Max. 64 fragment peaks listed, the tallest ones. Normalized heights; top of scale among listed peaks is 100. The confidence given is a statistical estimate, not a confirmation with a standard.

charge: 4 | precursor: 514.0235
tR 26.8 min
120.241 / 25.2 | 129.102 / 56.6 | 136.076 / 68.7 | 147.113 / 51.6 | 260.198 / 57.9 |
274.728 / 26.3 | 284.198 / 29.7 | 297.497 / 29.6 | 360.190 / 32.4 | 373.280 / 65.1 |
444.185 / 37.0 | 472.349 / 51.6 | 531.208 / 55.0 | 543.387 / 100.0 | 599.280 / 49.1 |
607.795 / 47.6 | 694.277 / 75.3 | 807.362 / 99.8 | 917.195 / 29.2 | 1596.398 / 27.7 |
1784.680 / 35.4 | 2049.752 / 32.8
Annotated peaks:
ion	m/z
y1 +K	147.113
y2 +I	260.198
y3 +L	373.280
y4 +V	472.349
y5 +A	543.387
b4	444.185
b6 +SY	694.277
b7 +I	807.362
b10²⁺ +KFD	599.280
y1-H2O	129.102
AVL internal	284.198
immonium Y	136.076
Ranked matches:
* RDDGSYIKFDQNAAVLIK (prob. 99%)
Mods: none
Chemical formula: C91H145N25O29
Matched intensity: 69%
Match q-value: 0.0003
Order not shown by the fragments: R1-G4, S5-Y6, K8-D10, Q11-A13

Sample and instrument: Species of origin: Eubacterium maltosivorans. Recorded for this sample: material: cells; medium: basal medium with 2.5 g/L peptone and 2.5 g/L yeast extract; treatment: carnitine; dose: 20 mM; time: late exponential phase. Cleavage enzyme: trypsin. Mass spectrometer: Orbitrap Exploris 480. Fragmentation method: HCD.